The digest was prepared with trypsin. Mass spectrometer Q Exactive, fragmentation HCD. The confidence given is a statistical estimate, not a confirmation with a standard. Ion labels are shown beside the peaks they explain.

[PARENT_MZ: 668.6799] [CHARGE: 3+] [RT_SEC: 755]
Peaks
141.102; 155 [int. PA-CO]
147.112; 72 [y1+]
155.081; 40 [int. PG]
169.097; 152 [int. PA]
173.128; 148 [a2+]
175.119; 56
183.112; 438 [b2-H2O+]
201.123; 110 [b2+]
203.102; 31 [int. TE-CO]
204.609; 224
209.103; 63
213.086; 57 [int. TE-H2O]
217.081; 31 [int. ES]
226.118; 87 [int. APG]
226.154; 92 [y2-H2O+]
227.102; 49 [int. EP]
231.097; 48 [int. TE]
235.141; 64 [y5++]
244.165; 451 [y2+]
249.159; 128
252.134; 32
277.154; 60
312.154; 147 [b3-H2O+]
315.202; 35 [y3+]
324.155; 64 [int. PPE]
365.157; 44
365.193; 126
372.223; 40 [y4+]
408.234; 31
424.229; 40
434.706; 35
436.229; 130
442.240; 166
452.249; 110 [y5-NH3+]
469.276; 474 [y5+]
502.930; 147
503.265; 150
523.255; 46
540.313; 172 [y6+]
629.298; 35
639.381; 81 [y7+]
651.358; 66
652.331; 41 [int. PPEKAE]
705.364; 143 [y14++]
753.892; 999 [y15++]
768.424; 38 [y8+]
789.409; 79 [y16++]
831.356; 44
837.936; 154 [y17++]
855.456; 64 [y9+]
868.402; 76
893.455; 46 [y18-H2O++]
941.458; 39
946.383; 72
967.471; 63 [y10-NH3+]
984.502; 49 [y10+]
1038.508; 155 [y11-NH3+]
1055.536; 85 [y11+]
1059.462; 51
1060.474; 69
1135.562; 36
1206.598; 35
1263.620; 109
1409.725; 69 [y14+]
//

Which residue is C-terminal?
Lysine, i.e. K.

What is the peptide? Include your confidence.
- VTEPAPPEKAESEVAPGAPK [99%]

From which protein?
Myosin-binding protein C, cardiac-type (Mybpc3, Q3UIK0), residues 102 to 121.

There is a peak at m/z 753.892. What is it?
That's y15++ at m/z 753.892, in other words the last 15 residues (PPEKAESEVAPGAPK), charge 2+.

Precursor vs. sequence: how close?
Compared with the calculated m/z (668.6810), the error amounts to -1.6 ppm.

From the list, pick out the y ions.
y1, y2, y3, y4, y5, y6, y7, y8, y9, y10, y11, y14, y15, y16 and y17.